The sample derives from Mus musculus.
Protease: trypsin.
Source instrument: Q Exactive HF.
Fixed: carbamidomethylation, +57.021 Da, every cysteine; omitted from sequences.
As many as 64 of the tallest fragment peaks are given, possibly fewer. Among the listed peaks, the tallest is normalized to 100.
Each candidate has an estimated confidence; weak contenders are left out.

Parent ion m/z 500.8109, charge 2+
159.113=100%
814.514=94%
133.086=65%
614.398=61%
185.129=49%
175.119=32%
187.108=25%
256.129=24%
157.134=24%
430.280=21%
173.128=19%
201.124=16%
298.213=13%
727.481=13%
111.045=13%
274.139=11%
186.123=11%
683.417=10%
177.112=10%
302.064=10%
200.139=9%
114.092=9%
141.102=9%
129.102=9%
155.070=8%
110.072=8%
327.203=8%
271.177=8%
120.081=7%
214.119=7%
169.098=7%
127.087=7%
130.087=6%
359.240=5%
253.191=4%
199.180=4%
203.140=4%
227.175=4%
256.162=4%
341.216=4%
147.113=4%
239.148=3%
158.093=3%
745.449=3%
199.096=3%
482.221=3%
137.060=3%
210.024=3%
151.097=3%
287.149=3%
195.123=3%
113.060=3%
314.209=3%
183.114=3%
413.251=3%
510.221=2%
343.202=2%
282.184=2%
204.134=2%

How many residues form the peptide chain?
It contains 10 residues.

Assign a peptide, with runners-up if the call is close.
1. SVSLLAAALR	confident

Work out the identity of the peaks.
int(LA-CO) 157.134, y1-NH3 158.093, a2 159.113, b2-H2O 169.098, int(SL-CO) 173.128, y1 175.119, int(SL-H2O) 183.114, int(LA) 185.129, b2 187.108, int(LL-CO) 199.180, int(SL) 201.124, int(AAA) 214.119, int(LL) 227.175, b3-H2O 256.129, y2-NH3 271.177, b3 274.139, int(LLA) 298.213, int(SLL) 314.209, int(LAAA) 327.203, y3 359.240, y4-NH3 413.251, y4 430.280, y6 614.398, y7 727.481, y8 814.514

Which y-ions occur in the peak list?
y1, y3, y4, y6, y7 and y8.

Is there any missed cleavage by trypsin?
Missed cleavages: none.